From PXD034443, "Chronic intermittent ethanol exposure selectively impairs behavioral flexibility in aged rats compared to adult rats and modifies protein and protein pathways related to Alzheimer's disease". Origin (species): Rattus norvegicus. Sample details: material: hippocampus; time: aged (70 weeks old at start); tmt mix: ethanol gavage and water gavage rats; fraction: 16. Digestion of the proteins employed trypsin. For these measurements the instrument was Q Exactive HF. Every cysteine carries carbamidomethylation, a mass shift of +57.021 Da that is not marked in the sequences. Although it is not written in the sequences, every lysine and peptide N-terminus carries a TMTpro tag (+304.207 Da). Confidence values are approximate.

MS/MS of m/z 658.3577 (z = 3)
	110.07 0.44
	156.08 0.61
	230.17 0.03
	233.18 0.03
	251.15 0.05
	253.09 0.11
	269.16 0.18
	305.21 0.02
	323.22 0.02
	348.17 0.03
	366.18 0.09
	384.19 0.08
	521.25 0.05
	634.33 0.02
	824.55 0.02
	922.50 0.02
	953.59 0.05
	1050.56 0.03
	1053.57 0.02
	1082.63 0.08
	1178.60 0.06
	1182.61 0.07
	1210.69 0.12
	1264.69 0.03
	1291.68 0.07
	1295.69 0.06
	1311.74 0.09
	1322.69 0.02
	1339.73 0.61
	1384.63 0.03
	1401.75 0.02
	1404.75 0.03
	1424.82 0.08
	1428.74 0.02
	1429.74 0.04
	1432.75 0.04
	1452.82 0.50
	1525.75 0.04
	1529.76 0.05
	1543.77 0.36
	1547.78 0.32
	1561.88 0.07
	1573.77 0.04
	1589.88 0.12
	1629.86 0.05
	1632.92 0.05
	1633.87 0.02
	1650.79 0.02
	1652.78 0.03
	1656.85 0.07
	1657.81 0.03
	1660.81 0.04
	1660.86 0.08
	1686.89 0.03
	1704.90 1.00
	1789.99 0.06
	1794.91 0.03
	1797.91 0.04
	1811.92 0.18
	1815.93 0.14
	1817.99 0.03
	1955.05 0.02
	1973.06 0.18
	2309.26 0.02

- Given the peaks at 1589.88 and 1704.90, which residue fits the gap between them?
  The gap amounts to 115.02; the matching residue is aspartate (D) at residue mass 115.03.

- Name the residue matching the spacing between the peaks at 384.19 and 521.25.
  A residue mass of 137.06, that of histidine (H), matches the observed gap of 137.06.

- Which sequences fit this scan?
  1. SKEEQELHDIH (confidence 99%)

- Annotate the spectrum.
  110.07: Imm-H
156.08: y1
251.15: y2-H2O
253.09: HD internal
269.16: y2
305.21: tag ion
366.18: y3-H2O
384.19: y3
521.25: y4
634.33: y5
824.55: b2
953.59: b3
1082.63: b4
1210.69: b5
1311.74: a6
1339.73: b6
1424.82: a7
1452.82: b7
1561.88: a8
1589.88: b8
1686.89: b9-H2O
1704.90: b9
1789.99: a10
1817.99: b10
1973.06: p

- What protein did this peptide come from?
  Neuronal membrane glycoprotein M6-a (Gpm6a, Q812E9), residues 256 to 266.

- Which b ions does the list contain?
  b2, b3, b4, b5, b6, b7, b8, b9 and b10.

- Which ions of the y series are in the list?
  y1, y2, y3, y4 and y5.

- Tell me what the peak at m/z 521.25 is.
  The ion at m/z 521.25 is y4, corresponding to the last 4 residues (HDIH), charge 1+.